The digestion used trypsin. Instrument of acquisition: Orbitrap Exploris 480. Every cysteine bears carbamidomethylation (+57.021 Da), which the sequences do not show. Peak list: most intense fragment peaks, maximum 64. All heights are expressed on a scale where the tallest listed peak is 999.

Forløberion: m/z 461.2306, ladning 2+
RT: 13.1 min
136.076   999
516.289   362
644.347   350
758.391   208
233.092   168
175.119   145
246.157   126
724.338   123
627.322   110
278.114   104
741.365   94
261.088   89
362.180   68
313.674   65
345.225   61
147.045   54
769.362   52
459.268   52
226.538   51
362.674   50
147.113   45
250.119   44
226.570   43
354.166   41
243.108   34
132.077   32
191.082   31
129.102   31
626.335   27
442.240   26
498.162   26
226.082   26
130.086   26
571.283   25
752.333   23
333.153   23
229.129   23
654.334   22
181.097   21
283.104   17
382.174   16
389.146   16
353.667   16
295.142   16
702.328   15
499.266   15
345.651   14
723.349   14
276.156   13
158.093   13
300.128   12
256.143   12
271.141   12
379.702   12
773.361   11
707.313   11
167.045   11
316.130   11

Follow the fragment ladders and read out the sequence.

At charge 2+, a precursor m/z of 461.2306 gives a neutral mass of 920.447 Da.

y series, C-terminal end first, starting from the mass of water plus a proton (19.018):
y1 175.119: +156.101 = R
y2 246.157: +71.038 = A
y3 345.225: +99.068 = V
y4 459.268: +114.043 = N
y5 516.289: +57.021 = G
y6 644.347: +128.058 = Q
y7 758.391: +114.044 = N
Mass difference, last y ion to MH+: 163.06 = Y

It matches YNQGNVAR, which is 920.446 Da by calculation.

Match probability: 99%
Marked peaks: 136.076 Y immonium, 516.289 y5, 644.347 y6, 758.391 y7, 175.119 y1, 246.157 y2, 627.322 y6-NH3, 278.114 b2, 741.365 y7-NH3, 261.088 b2-NH3, 345.225 y3, 459.268 y4, 250.119 a2, 243.108 internal NQ, 442.240 y4-NH3, 229.129 y2-NH3, 389.146 b3-NH3, 499.266 y5-NH3, 158.093 y1-NH3, 300.128 internal NQG, 271.141 internal GNV, 379.702 y7^2